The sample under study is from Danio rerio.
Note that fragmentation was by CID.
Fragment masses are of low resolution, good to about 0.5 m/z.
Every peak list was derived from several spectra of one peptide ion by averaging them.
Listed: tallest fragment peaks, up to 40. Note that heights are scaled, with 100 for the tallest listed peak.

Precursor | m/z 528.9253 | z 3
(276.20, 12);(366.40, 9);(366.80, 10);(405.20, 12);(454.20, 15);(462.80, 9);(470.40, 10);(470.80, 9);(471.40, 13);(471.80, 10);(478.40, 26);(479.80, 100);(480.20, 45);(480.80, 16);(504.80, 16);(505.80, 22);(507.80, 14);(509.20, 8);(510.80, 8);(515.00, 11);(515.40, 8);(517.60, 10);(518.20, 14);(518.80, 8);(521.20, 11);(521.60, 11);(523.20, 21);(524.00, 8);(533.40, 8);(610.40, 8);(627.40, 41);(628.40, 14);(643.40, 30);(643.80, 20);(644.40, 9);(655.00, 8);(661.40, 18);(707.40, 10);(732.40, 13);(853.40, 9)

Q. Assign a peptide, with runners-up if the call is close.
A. GNKPTEPEAQQETR - almost certain

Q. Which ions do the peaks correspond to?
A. 276.20 (y2), 366.80 (y6++), 405.20 (y3), 462.80 (b9++), 479.80 (y8++), 515.40 (y4-H2O), 523.20 (p-H2O+++), 533.40 (y4), 610.40 (b6-NH3), 627.40 (b6), 628.40 (b6 isotope), 643.80 (y11++), 661.40 (y5), 707.40 (y12++ or b7-NH3), 732.40 (y6), 853.40 (b8)

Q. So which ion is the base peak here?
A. The ion y8++ gives the peak at m/z 479.80; it corresponds to the last 8 residues (PEAQQETR), charge 2+.